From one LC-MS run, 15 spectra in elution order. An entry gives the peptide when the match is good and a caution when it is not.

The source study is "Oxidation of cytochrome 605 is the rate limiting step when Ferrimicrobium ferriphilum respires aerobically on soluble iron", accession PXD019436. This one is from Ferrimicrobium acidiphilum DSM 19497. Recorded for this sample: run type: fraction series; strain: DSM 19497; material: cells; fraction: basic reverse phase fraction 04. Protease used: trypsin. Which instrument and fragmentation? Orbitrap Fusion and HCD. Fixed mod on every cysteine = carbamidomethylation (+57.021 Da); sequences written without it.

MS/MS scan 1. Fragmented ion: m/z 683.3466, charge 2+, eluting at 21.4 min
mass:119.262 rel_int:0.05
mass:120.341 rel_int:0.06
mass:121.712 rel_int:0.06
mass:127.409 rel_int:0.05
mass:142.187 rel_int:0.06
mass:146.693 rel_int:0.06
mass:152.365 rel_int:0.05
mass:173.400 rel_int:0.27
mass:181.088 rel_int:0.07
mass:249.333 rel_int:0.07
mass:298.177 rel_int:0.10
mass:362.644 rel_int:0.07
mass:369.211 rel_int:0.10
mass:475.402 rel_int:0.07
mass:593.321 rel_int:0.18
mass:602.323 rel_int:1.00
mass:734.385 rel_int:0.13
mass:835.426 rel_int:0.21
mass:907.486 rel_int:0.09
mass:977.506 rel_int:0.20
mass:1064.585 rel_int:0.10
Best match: no confident match
Neutral mass: 1364.679 Da

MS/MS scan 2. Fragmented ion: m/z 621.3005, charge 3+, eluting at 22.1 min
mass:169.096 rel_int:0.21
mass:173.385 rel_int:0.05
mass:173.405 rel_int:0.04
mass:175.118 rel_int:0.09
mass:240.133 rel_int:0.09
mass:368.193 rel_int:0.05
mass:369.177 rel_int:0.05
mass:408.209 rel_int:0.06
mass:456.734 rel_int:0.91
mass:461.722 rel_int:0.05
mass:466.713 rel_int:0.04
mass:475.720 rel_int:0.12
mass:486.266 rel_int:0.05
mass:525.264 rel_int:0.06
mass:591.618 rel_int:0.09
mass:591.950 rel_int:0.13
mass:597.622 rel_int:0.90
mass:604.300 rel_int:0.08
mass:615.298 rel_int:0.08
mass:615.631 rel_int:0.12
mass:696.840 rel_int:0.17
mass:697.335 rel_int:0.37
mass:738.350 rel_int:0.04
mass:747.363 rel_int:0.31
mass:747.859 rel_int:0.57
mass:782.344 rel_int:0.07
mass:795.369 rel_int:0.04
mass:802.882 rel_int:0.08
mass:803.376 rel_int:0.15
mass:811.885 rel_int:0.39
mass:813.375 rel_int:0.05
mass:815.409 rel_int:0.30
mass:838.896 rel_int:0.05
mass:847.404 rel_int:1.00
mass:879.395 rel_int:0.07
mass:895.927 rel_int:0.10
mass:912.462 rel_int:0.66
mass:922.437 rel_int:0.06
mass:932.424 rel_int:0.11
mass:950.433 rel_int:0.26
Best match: no peptide assigned
Neutral mass: 1860.880 Da
Seems to contain ions of: APAQTGQASHPPMTPVDR (3+), giving 169.096 is b2, 175.118 is y1, 240.133 is b3, 368.193 is b4, 486.266 is y4, 815.409 is y7, 912.462 is y8

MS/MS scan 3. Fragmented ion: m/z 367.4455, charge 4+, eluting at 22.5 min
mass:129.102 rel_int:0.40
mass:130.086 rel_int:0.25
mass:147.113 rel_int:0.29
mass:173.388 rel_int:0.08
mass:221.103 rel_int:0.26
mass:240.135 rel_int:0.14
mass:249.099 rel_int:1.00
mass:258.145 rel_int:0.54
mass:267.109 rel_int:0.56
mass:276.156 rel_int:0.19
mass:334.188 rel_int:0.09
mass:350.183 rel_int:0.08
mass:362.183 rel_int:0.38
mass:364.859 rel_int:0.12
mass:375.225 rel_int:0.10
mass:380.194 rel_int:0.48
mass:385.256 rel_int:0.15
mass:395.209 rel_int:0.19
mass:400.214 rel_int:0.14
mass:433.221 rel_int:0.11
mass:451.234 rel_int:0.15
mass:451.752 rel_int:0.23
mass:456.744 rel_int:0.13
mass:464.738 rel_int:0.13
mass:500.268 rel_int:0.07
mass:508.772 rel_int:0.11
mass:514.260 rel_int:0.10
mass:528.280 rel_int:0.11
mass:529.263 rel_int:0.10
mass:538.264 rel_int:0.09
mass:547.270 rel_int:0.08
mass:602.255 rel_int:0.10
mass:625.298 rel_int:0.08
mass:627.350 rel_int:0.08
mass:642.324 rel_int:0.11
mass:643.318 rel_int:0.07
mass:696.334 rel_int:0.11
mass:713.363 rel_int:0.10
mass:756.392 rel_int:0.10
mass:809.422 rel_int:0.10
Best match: EHIANLREEVEK [99%]
Modifications: none
Backbone bonds with an ion: 8 of 11
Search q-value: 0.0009
Neutral mass: 1465.753 Da
Residues the ladder does not order: E1-H2, R7-E9
Labelled peaks: 129.102 is y1-H2O, 130.086 is y1-NH3, 147.113 is y1, 249.099 is b2-H2O, 258.145 is y2-H2O, 267.109 is b2, 276.156 is y2, 362.183 is b3-H2O, 375.225 is y3, 380.194 is b3, 395.209 is y6(2+), 433.221 is b4-H2O, 451.234 is b4, 451.752 is y7(2+), 508.772 is y8(2+), 514.260 is int REEV, 528.280 is int LREE, 538.264 is b9-NH3(2+)

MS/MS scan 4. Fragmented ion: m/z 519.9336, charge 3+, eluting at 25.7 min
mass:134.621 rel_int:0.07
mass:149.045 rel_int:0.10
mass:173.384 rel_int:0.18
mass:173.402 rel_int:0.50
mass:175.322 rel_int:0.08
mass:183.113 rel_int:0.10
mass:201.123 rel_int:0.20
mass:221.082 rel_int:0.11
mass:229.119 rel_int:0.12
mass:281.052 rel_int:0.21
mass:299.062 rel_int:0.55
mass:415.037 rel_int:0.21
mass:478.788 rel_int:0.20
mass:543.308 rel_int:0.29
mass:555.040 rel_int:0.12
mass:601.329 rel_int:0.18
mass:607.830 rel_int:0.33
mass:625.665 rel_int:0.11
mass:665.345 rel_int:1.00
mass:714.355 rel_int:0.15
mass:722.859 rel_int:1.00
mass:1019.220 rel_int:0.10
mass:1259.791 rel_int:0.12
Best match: LDDEEIASVRPASR [90%]
Modifications: none
Backbone bonds with an ion: 5 of 13
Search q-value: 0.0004
Neutral mass: 1556.779 Da
Residues the ladder does not order: I6-R14
Labelled peaks: 201.123 is a2, 229.119 is b2, 478.788 is y9(2+), 543.308 is y10(2+), 607.830 is y11(2+), 665.345 is y12(2+), 722.859 is y13(2+)

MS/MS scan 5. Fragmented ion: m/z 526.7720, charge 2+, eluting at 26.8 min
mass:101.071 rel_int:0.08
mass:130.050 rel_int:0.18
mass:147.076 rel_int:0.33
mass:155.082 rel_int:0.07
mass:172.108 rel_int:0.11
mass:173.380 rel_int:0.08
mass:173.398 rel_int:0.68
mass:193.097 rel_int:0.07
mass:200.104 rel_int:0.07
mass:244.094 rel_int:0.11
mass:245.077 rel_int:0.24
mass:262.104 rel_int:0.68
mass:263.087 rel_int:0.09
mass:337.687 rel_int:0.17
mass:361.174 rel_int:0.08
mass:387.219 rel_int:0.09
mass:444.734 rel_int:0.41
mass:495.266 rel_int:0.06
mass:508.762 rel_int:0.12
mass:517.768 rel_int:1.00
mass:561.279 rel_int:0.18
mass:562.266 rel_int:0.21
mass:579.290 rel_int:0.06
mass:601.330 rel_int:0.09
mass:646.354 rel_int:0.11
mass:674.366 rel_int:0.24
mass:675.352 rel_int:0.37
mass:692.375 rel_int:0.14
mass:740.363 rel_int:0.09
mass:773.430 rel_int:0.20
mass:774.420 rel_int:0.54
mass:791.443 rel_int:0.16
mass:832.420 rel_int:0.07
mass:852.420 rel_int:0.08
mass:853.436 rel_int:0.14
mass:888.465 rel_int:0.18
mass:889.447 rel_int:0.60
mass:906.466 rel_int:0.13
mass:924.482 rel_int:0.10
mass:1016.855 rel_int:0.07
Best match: unassigned
Neutral mass: 1051.529 Da

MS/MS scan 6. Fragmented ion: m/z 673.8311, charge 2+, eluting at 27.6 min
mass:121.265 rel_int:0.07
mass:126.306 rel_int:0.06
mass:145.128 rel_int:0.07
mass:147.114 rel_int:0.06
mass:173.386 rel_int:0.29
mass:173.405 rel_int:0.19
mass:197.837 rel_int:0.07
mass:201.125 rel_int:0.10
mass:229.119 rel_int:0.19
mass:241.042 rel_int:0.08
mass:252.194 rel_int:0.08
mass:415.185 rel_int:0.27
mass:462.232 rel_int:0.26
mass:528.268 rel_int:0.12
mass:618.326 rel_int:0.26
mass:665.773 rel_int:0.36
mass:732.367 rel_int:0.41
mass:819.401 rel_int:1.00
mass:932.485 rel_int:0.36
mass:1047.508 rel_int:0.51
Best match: ADLDLSNGVASER [99%]
Modifications: none
Backbone bonds with an ion: 6 of 12
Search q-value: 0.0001
Neutral mass: 1345.648 Da
Residues the ladder does not order: A1-L3, G8-V9, A10-R13
Labelled peaks: 201.125 is int LS, 229.119 is int DL, 415.185 is b4, 462.232 is y4, 528.268 is b5, 618.326 is y6, 732.367 is y7, 819.401 is y8, 932.485 is y9, 1047.508 is y10

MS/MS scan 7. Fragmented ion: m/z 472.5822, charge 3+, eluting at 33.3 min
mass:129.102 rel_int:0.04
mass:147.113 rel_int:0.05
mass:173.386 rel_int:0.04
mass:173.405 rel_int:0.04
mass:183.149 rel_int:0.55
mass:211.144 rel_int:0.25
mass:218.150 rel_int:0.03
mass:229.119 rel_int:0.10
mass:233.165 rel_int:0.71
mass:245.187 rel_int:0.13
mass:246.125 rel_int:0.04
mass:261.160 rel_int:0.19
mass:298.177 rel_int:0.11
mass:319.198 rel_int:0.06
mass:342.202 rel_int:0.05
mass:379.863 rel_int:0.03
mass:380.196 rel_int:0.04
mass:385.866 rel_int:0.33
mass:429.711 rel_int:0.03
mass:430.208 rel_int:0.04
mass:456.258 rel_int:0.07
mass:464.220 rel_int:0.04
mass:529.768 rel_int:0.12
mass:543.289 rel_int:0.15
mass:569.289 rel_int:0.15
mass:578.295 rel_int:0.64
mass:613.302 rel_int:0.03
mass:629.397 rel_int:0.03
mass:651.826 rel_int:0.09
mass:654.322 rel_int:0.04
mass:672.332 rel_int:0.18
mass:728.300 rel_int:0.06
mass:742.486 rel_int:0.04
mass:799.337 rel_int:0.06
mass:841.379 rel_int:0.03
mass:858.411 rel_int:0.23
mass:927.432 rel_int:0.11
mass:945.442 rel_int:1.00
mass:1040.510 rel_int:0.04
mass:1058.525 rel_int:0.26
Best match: LLDVERNACPTK [60%]
Neutral mass: 1414.725 Da
Labelled peaks: 129.102 is y1-H2O, 147.113 is y1, 342.202 is b3, 456.258 is b8(2+), 651.826 is y11(2+)

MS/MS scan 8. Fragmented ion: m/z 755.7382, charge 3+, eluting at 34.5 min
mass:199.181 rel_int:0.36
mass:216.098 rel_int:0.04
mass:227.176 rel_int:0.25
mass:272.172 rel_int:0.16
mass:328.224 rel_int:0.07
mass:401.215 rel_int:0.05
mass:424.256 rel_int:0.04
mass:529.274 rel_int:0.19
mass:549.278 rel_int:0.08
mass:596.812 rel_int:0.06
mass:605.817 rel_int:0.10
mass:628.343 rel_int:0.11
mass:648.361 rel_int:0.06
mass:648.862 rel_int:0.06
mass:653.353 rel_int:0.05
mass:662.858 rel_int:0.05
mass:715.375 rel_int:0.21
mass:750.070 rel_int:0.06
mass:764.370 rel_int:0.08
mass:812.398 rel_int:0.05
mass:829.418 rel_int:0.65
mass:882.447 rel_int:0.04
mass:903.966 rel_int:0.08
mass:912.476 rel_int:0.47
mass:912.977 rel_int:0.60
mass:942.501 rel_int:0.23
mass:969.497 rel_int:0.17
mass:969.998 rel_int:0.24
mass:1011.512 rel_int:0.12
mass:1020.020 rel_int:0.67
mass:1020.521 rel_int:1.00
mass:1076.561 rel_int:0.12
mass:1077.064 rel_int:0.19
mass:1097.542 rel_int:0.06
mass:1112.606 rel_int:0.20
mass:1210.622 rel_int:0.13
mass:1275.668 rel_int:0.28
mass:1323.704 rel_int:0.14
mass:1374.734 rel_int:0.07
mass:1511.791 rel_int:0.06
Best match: ILTNPSQHVYGLINSVQEPR [99%]
Modifications: none
Backbone bonds with an ion: 16 of 19
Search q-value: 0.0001
Neutral mass: 2264.193 Da
Residues the ladder does not order: P5-Q7, P19-R20
Labelled peaks: 199.181 is a2, 216.098 is int TN, 227.176 is b2, 272.172 is y2, 328.224 is b3, 401.215 is y3, 424.256 is b4-H2O, 529.274 is y4, 549.278 is int PSQHV, 596.812 is b11-H2O(2+), 605.817 is b11(2+), 628.343 is y5, 653.353 is b12-H2O(2+), 715.375 is y6, 750.070 is parent-NH3(3+), 812.398 is y7-NH3, 829.418 is y7, 903.966 is y16-NH3(2+), 912.476 is y16(2+), 912.977 is y16(2+) M+1, 942.501 is y8, 969.497 is y17(2+), 969.998 is y17(2+) M+1, 1011.512 is y18-NH3(2+), 1020.020 is y18(2+), 1020.521 is y18(2+) M+1, 1076.561 is y19(2+), 1077.064 is y19(2+) M+1, 1112.606 is y10, 1210.622 is b11, 1275.668 is y11, 1323.704 is b12, 1374.734 is y12, 1511.791 is y13

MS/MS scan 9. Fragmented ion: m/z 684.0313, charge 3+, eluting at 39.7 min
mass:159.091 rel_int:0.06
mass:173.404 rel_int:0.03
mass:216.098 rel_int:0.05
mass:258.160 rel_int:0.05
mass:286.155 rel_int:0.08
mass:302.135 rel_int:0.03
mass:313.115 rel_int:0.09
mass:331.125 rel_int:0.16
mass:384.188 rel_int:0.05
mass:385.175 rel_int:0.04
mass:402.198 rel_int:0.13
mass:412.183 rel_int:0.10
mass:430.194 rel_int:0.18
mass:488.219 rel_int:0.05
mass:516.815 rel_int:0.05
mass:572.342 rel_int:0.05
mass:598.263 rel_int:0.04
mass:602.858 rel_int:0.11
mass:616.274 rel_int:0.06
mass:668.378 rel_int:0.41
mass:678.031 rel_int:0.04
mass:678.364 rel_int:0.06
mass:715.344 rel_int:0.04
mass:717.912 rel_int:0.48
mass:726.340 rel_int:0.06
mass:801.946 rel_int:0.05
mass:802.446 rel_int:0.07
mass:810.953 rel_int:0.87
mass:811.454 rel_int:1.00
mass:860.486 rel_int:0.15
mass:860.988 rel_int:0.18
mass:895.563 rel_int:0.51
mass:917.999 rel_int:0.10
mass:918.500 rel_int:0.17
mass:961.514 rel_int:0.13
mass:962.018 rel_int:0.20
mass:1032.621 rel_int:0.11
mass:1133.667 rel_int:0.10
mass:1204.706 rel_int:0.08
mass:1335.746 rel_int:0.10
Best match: GASDVWVMATHPILSGPAIK [99%]
Modifications: none
Backbone bonds with an ion: 11 of 19
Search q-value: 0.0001
Neutral mass: 2049.072 Da
Residues the ladder does not order: G1-A2, P12-L14, S15-K20
Labelled peaks: 159.091 is imm. W, 216.098 is b3, 258.160 is int VW-CO, 286.155 is int VW, 302.135 is int SDV, 313.115 is b4-H2O, 331.125 is b4, 402.198 is a5, 412.183 is b5-H2O, 430.194 is b5, 516.815 is y10(2+), 572.342 is y6, 598.263 is b6-H2O, 602.858 is y12(2+), 616.274 is b6, 668.378 is y13(2+), 678.031 is parent-H2O(3+), 678.364 is parent-NH3(3+), 715.344 is b7, 717.912 is y14(2+), 801.946 is y15-H2O(2+), 802.446 is y15-NH3(2+), 810.953 is y15(2+), 811.454 is y15(2+) M+1, 860.486 is y16(2+), 860.988 is y16(2+) M+1, 895.563 is y9, 917.999 is y17(2+), 918.500 is y17(2+) M+1, 961.514 is y18(2+), 962.018 is y18(2+) M+1, 1032.621 is y10, 1133.667 is y11, 1204.706 is y12, 1335.746 is y13

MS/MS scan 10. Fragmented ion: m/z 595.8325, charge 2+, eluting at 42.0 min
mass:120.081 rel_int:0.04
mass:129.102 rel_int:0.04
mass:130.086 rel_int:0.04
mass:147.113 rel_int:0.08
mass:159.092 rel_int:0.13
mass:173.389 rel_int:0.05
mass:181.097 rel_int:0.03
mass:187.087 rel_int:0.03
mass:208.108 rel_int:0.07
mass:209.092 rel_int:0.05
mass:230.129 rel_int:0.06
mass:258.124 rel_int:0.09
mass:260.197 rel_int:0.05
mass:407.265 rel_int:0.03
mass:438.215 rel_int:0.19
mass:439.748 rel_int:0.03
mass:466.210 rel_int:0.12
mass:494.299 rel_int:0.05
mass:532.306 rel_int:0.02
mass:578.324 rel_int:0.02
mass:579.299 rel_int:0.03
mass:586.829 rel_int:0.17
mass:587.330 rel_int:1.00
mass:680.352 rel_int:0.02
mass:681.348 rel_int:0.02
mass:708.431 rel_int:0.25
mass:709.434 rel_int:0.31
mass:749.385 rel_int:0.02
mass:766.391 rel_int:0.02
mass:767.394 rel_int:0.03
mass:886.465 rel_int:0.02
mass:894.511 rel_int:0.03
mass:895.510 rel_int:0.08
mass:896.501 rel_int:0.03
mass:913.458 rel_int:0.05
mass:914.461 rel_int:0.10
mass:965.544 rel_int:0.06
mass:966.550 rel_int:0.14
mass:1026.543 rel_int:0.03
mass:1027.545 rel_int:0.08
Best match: no reliable match
Neutral mass: 1189.650 Da

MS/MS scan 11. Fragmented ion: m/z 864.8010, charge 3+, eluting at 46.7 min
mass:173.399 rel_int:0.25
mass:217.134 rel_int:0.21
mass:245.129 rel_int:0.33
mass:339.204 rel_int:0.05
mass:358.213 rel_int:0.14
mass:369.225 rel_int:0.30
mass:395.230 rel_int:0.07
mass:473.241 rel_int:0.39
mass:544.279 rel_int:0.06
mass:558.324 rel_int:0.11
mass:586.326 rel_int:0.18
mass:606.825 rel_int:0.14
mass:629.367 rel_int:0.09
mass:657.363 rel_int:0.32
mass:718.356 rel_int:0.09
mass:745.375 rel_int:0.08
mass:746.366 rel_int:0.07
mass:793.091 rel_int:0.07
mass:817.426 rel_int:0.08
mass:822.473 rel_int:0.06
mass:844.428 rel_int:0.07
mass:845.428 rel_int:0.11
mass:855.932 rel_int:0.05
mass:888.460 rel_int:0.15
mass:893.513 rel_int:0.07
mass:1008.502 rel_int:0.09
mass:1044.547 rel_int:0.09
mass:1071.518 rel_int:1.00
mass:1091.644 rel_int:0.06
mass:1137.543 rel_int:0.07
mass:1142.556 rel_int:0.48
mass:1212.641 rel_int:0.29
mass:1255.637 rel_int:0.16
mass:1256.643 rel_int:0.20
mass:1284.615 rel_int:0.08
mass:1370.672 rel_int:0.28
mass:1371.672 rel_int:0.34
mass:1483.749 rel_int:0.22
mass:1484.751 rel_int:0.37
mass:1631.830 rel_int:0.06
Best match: VVPLQVGDVIAMGTPAGVAVSFDPPR [90%]
Modifications: none
Backbone bonds with an ion: 7 of 25
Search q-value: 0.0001
Neutral mass: 2591.381 Da
Residues the ladder does not order: V1-A11, M12-T14, P15-A16, G17-V18, S21-D23, P24-R26
Labelled peaks: 369.225 is y3, 606.825 is y12(2+), 718.356 is y6, 817.426 is y7, 888.460 is y8, 1044.547 is y10, 1091.644 is b11, 1212.641 is y12, 1483.749 is y15-H2O, 1484.751 is y15-H2O M+1

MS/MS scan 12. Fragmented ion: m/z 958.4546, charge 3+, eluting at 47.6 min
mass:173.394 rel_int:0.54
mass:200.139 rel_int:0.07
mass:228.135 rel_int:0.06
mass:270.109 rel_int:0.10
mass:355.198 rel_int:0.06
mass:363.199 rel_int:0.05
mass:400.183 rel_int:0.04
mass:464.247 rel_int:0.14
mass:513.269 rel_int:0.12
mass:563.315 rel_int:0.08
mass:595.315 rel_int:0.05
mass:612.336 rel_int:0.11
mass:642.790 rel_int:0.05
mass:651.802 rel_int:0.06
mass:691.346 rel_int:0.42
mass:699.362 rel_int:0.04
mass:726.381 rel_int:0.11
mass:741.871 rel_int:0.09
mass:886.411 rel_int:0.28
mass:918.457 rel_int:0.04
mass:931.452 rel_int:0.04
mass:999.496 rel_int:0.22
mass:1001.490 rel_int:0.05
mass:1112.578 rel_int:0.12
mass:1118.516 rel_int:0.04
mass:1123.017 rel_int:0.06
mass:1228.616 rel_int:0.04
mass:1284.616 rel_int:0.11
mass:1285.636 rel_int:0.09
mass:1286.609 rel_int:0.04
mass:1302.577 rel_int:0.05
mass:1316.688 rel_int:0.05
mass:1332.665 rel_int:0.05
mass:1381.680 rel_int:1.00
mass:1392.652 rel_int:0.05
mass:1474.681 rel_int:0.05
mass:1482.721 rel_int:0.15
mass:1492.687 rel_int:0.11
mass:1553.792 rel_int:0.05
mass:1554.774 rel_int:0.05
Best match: NLDGLVSGMACTTATPGDIICYVTSTR [99%]
Modifications: only the fixed ones
Backbone bonds with an ion: 15 of 26
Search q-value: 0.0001
Neutral mass: 2872.342 Da
Residues the ladder does not order: N1-L2, D3-G4, G8-A14, G17-D18, S25-R27
Labelled peaks: 200.139 is a2, 228.135 is b2, 270.109 is int PGD, 363.199 is y3, 400.183 is b4, 464.247 is y4, 513.269 is b5, 563.315 is y5, 595.315 is b6-NH3, 612.336 is b6, 691.346 is y12(2+), 699.362 is b7, 726.381 is y6, 741.871 is y13(2+), 886.411 is y7, 999.496 is y8, 1112.578 is y9, 1284.616 is y11, 1302.577 is b13-H2O, 1381.680 is y12, 1474.681 is b15-H2O, 1482.721 is y13, 1492.687 is b15

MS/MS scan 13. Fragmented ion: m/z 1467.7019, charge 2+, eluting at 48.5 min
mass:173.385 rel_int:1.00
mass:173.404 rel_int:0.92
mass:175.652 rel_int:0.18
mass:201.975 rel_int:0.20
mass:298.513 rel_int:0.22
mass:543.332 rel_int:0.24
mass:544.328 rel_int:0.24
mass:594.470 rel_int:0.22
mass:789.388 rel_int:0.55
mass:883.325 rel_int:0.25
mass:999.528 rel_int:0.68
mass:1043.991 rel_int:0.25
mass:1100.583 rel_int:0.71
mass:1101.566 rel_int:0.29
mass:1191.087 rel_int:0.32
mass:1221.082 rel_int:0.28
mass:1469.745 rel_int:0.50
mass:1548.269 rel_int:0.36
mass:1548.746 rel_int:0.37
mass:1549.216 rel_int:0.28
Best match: unassigned
Neutral mass: 2933.389 Da

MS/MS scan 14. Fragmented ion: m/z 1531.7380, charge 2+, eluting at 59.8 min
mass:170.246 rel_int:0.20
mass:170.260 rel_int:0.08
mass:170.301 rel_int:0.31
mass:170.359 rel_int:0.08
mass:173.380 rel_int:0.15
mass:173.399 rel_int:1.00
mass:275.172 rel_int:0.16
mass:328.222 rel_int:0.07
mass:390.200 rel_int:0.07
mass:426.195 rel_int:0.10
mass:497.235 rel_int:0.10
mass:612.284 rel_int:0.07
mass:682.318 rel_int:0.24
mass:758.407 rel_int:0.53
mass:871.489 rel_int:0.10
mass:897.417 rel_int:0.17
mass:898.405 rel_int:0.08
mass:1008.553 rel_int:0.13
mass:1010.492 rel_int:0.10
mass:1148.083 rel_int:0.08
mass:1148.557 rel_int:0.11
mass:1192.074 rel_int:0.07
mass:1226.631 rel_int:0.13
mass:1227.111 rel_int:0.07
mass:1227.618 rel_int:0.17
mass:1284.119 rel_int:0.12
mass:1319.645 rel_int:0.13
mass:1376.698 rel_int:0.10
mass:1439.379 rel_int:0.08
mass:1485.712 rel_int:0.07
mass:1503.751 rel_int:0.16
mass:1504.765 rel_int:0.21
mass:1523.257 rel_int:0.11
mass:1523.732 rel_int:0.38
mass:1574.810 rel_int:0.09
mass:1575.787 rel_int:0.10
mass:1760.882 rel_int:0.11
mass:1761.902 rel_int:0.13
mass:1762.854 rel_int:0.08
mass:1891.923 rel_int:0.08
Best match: no peptide assigned
Neutral mass: 3061.461 Da

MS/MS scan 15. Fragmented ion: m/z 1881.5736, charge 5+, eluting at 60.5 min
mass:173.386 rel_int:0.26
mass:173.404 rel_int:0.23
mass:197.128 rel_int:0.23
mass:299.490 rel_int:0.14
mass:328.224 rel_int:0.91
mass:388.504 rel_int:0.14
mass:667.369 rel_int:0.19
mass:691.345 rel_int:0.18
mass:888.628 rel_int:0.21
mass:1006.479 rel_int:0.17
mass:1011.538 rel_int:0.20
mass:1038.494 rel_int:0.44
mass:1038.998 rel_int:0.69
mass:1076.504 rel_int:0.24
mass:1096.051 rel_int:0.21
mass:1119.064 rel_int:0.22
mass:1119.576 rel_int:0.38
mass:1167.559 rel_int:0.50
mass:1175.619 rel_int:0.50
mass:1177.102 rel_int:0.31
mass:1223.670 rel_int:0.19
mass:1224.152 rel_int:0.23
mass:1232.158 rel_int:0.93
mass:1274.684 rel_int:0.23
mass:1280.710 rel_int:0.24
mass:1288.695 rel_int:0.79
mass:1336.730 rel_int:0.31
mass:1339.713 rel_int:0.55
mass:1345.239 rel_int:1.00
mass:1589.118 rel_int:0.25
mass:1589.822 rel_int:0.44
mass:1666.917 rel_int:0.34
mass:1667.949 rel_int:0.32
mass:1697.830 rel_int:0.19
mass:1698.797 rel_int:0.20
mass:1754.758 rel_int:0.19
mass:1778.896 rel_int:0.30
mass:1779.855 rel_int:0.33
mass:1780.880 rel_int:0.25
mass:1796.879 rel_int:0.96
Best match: unknown
Neutral mass: 9402.832 Da